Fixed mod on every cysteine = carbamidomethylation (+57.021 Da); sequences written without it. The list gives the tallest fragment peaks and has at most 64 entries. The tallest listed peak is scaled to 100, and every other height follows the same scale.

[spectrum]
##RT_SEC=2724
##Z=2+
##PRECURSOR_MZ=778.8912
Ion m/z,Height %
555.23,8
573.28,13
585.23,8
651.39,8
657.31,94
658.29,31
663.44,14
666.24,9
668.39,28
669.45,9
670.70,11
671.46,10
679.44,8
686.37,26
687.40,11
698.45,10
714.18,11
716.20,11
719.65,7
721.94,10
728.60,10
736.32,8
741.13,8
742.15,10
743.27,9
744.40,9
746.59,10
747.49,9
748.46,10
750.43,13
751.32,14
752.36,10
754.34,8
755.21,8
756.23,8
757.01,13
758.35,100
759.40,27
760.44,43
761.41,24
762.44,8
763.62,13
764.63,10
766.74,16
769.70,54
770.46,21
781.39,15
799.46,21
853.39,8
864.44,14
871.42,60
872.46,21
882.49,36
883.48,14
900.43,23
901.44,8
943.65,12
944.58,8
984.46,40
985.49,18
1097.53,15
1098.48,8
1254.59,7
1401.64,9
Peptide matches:
1) TPTCLLLTPEGAFH - 99%
Formula: C70H109N17O21S | Monoisotopic mass: 1555.7705 Da | Error: -1.7 ppm | Intensity explained: 63% | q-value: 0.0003 | Observed mass: 1555.768 Da | Cleavage: one end was not made by the enzyme
Identified fragments: 657.31 is y6, 758.35 is y7 +T, 871.42 is y8 +L, 984.46 is y9 +L, 1097.53 is y10 +L, 728.60 is y13(2+) +PTC, 573.28 is b5, 686.37 is b6 +L, 799.46 is b7 +L, 900.43 is b8 +T, 1254.59 is b12, 1401.64 is b13 +F, 853.39 is y8-H2O, 719.65 is y13-H2O(2+), 555.23 is b5-H2O, 668.39 is b6-H2O, 781.39 is b7-H2O, 882.49 is b8-H2O, 769.70 is p-H2O(2+), 658.29 is y6 13C, 669.45 is b6-H2O 13C, 687.40 is b6 13C, 759.40 is y7 13C, 872.46 is y8 13C, 883.48 is b8-H2O 13C, 901.44 is b8 13C, 985.49 is y9 13C, 1098.48 is y10 13C

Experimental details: Sample conditions: run type: standard; material: synthetic tryptic peptide pool. Mass spectrometer Orbitrap Fusion ETD, fragmentation CID. Expect fragment mass errors of up to 0.5 m/z. Material: synthetic peptides.